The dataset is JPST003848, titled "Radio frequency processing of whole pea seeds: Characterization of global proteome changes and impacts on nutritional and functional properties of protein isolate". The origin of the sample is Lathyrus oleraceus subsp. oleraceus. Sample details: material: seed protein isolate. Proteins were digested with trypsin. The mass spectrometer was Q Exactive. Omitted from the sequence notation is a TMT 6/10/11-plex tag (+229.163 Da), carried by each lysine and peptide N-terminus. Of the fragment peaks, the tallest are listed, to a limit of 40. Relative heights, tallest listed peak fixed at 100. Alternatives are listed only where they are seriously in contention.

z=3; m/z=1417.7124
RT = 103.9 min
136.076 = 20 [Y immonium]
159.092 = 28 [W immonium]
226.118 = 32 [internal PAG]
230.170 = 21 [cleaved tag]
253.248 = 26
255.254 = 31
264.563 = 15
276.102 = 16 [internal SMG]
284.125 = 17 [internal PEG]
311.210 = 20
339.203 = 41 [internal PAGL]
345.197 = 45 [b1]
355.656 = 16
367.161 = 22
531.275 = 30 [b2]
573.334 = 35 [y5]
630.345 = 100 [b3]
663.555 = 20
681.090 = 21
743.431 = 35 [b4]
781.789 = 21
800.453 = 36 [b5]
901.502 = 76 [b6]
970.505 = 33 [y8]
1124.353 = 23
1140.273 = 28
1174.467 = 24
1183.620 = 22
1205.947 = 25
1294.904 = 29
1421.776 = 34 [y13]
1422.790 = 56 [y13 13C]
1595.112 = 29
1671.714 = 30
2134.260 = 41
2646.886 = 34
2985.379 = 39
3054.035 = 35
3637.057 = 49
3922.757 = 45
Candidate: DWVLGTPEGTWVSMGVYSDGSYNVPAGLIYSFPVTTR (90%)
Molecular formula: C193[13C]4H289N44[15N]O58S
Bond coverage: 9 of 36
Protein: Malate dehydrogenase (KIW84_063608, A0A9D5A7Y5)
Precursor neutral mass: 4250.115 Da
Residues whose order the peaks leave open: P7-V24, P25-I29, Y30-F32, P33-R37